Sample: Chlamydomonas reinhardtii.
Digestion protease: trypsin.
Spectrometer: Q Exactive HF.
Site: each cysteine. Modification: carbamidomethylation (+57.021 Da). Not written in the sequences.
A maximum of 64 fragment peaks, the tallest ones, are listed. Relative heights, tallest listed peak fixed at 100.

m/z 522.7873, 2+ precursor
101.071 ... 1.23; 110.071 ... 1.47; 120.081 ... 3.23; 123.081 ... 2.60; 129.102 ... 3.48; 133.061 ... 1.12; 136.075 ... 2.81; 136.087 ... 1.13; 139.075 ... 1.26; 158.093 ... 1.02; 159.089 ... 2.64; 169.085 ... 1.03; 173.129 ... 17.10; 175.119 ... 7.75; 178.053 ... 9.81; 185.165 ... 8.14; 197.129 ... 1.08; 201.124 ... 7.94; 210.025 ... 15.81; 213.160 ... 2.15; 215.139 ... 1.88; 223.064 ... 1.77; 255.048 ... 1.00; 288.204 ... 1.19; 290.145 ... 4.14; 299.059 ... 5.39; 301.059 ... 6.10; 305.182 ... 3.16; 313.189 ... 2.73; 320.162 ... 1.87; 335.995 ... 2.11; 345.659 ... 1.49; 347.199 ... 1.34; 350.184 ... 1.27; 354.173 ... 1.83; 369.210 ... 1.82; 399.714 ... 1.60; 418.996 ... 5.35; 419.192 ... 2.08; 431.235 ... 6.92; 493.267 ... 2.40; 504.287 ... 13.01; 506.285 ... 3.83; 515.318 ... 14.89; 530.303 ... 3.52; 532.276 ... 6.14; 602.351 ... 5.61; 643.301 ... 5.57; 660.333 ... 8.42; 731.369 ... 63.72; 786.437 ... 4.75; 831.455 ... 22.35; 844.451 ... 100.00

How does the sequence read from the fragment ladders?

Since the precursor at m/z 522.7873 has charge 2+, its neutral mass is 1043.560 Da.

y ladder (C-terminus first), start = water + proton (19.018):
y1 175.119: +156.101 = R
y2 290.145: +115.026 = D
y3 419.192: +129.047 = E
y4 532.276: +113.084 = L/I
y5 660.333: +128.057 = Q
y6 731.369: +71.036 = A
y7 844.451: +113.082 = L/I
Whole peptide (MH+) minus the last y ion: 200.12 = a gap that fits L/I + S, or T + V (order open)

Putting the steps together: <gap 200.12>LAQLEDR. This is not a full sequence. Leu and Ile weigh the same, so both are written L.

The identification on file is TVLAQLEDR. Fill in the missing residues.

TV accounts for the 200.12 gap (calc. 200.116).
Calculated mass 1043.561 Da; observed 1043.560 Da.

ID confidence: very strong
Fragment assignments:
imm Q	101.071
y1-NH3	158.093
a2	173.129
y1	175.119
int(VL-CO)	185.165
b2	201.124
int(VL)	213.160
y2	290.145
int(LAQ)	313.189
y3	419.192
y4	532.276
y5-NH3	643.301
y5	660.333
y6	731.369
y7	844.451